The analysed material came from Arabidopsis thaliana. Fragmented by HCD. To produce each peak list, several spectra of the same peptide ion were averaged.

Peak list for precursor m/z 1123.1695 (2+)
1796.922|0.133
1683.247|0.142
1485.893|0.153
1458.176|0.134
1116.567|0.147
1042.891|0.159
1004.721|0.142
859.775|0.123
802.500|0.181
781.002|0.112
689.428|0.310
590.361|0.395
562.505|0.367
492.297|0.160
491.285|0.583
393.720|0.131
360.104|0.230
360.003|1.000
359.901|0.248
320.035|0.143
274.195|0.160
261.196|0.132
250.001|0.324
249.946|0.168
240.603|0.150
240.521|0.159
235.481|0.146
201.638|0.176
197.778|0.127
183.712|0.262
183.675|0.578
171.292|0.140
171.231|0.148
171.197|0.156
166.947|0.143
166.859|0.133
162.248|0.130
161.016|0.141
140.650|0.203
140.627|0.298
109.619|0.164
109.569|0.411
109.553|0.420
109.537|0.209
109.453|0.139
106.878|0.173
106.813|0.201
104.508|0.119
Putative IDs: {"[iTRAQ8plex]-WVVLPSWNPVAAIGK[iTRAQ8plex]": "90%"}
Mods: an iTRAQ 8-plex tag on the N-terminus and an iTRAQ 8-plex tag on K15
Bond coverage: 4 of 14
Fragment assignments: 491.285 [b(1)] | 492.297 [b(1) M+1] | 590.361 [b(2)] | 689.428 [b(3)] | 802.500 [b(4)]